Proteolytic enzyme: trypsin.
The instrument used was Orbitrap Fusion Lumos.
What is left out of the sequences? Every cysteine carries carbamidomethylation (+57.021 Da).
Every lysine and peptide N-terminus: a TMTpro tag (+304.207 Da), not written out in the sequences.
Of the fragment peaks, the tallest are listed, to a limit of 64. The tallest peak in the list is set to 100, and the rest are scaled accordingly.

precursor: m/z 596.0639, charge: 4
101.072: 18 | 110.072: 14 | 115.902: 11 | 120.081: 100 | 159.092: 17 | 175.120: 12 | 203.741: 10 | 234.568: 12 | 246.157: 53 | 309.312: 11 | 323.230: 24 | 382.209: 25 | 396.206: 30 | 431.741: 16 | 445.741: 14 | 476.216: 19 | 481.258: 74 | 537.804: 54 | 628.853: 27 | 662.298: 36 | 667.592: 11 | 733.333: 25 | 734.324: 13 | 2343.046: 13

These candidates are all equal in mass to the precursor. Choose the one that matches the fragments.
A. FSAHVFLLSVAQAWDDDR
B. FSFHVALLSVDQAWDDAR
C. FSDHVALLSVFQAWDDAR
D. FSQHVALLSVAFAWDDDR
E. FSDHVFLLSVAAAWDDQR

It is C, FSDHVALLSVFQAWDDAR. b and y ions with a match: 1 for A, 5 for B, 9 for C, 1 for D and 3 for E.

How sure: secure, 99%
Annotated peaks:
* 101.072 = Imm-Q
* 110.072 = Imm-H
* 120.081 = Imm-F
* 159.092 = Imm-W
* 175.120 = y1
* 246.157 = y2
* 396.206 = b4++
* 445.741 = b5++
* 476.216 = y4
* 481.258 = b6++
* 537.804 = b7++
* 628.853 = b9-H2O++
* 662.298 = y5
* 733.333 = y6